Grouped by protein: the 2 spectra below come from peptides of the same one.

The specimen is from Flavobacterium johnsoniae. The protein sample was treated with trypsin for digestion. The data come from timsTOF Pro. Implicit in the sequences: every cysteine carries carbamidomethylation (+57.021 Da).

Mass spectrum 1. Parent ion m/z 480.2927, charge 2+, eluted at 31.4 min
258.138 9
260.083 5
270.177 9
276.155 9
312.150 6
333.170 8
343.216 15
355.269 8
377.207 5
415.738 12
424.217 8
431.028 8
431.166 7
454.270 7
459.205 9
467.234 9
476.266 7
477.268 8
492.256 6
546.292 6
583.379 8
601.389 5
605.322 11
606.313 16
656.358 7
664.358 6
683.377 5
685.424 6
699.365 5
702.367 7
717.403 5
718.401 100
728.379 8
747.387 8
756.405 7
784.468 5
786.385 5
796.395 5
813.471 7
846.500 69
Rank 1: LKIEVTEK (very strong, 99%)
Identified fragments:
y2	276.155
y3	377.207
y4	476.266
y5	605.322
y6	718.401
y7	846.500
b3	355.269
b5	583.379
b7	813.471
int. EVTE	459.205

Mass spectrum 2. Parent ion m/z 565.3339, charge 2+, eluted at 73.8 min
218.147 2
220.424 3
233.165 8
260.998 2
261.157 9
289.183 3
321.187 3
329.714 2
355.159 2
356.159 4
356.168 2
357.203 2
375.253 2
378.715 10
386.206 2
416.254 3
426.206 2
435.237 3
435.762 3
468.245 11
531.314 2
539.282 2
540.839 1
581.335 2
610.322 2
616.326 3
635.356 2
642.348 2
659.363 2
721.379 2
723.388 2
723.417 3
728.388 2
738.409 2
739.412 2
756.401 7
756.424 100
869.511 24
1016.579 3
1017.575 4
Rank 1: IFLPQELAAK (very strong, 99%)
Identified fragments:
y2	218.147
y3	289.183
y5	531.314
y6	659.363
y7	756.424
y7++	378.715
y8	869.511
y9	1016.579
b2	261.157
b6	728.388
y6-NH3	642.348
y6-H2O++	321.187
y7-H2O	738.409
y7-NH3	739.412
b5-H2O	581.335
a2	233.165
int. PQE	355.159
int. LPQE	468.245
int. PQELA	539.282
y9 M+1	1017.575

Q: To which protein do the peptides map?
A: Peptidase M1 membrane alanine aminopeptidase domain-containing protein (SAMN05444388_104142, A0A1M5MDU4).

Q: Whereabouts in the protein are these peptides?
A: IFLPQELAAK (173-182), LKIEVTEK (689-696).

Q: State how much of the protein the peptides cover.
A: Residues covered: 18; residues in the protein: 756; coverage: 2%.